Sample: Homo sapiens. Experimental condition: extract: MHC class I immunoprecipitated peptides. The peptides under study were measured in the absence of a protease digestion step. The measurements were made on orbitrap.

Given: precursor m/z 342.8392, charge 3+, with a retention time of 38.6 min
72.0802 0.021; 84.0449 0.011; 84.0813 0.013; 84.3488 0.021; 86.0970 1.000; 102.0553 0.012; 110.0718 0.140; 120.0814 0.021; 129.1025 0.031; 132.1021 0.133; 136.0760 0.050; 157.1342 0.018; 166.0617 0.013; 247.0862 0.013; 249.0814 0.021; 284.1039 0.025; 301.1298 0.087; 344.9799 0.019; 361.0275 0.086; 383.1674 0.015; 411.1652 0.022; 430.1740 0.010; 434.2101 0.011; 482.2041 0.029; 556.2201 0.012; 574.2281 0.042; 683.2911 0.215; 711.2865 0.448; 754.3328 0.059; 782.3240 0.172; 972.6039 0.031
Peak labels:
imm(E-H2O)	84.0449
imm(L/I)	86.0970
imm(E)	102.0553
imm(H)	110.0718
y1	132.1021
imm(Y)	136.0760
b2	301.1298
int HESG	411.1652
b3	430.1740
b5-H2O	556.2201
b5	574.2281
a6	683.2911
b6	711.2865
a7	754.3328
b7	782.3240
Candidate: YHESGHAII (secure, 99%)
Modified residues: none; Mass error: +2.7 ppm; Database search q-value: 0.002; Observed mass: 1025.496 Da; Order not fixed by the main ion series: Y1-H2, S4-G5